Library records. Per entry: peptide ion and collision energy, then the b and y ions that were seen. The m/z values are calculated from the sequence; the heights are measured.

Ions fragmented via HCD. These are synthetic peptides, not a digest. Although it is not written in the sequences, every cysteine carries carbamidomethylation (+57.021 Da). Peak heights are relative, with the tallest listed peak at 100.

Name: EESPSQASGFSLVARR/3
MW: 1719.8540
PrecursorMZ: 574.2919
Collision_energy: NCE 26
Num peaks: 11
175.119 2 y1+
259.092 12 b2+
346.124 3 b3+
453.269 7 y8++
496.785 22 y9++
532.304 45 y10++
596.333 28 y11++
639.849 44 y12++
688.376 100 y13++
731.892 73 y14++
796.413 3 y15++

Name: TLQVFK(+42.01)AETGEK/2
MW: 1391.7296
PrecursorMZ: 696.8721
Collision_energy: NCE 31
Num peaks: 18
147.113 7 y1+
215.139 35 b2+
276.155 2 y2+
333.177 11 y3+
343.198 46 b3+
402.709 4 y7++
434.225 27 y4+
442.266 10 b4+
476.243 15 y8++
563.267 20 y5+
589.334 2 b5+
589.806 2 y10++
634.304 58 y6+
759.440 1 b6+
804.410 44 y7+
951.478 100 y8+
1050.547 69 y9+
1178.605 35 y10+

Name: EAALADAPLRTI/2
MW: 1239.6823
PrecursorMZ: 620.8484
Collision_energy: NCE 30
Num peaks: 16
132.102 4 y1+
201.087 58 b2+
233.150 3 y2+
272.124 76 b3+
385.208 6 b4+
389.251 8 y3+
456.245 10 b5+
502.335 3 y4+
571.272 6 b6+
599.388 74 y5+
642.309 4 b7+
670.425 71 y6+
785.452 100 y7+
969.573 32 y9+
1008.547 3 b10+
1040.610 26 y10+

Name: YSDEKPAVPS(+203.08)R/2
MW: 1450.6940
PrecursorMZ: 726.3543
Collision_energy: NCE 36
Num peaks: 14
175.119 4 y1+
251.103 6 b2+
366.130 14 b3+
479.272 2 y7++
495.172 7 b4+
562.283 15 y3+
644.823 2 y10++
661.352 3 y4+
732.389 5 y5+
829.441 100 y6+
890.425 3 b8+
957.536 7 y7+
1086.579 3 y8+
1201.606 3 y9+

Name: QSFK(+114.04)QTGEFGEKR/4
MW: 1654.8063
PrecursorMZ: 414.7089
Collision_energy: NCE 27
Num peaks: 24
175.119 9 y1+
216.098 4 b2+
245.143 5 y4++
303.156 5 b4++
303.214 21 y2+
308.491 4 y8+++
318.677 50 y5++
351.177 2 y9+++
363.166 8 b3+
383.198 11 y6++
411.709 75 y7++
431.890 6 y10+++
432.257 4 y3+
462.233 100 y8++
480.913 6 y11+++
489.278 45 y4+
509.923 5 y12+++
526.262 17 y9++
605.304 6 b4+
636.346 42 y5+
647.331 6 y10++
765.389 8 y6+
822.410 12 y7+
923.458 3 y8+

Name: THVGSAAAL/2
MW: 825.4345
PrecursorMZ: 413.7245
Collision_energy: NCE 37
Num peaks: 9
132.102 84 y1+
203.139 26 y2+
239.114 100 b2+
338.182 47 b3+
395.204 9 b4+
482.236 11 b5+
553.273 29 b6+
624.310 21 b7+
695.347 2 b8+

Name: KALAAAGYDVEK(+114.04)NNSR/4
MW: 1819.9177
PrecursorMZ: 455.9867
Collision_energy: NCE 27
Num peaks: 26
175.119 6 y1+
200.139 2 b2+
262.151 12 y2+
263.671 5 b6++
292.182 3 b7++
313.223 4 b3+
366.691 7 y5++
376.194 14 y3+
384.261 31 b4+
413.530 5 y9+++
431.212 15 y6++
455.298 100 b5+
480.746 23 y7++
490.237 35 y4+
526.335 18 b6+
538.260 39 y8++
583.356 38 b7+
619.792 18 y9++
648.302 35 y10++
683.821 11 y11++
719.339 2 y12++
732.375 27 y5+
746.420 3 b8+
861.417 40 y6+
960.486 9 y7+
1075.513 10 y8+

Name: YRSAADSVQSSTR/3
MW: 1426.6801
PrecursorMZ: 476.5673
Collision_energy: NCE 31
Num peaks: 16
175.119 11 y1+
276.167 5 y2+
289.648 3 y5++
320.172 1 b2+
332.656 2 b6++
363.199 16 y3+
376.172 8 b7++
450.231 66 y4+
478.241 5 b4+
549.278 11 b5+
578.289 100 y5+
664.305 40 b6+
677.358 4 y6+
751.337 76 b7+
764.390 1 y7+
850.405 17 b8+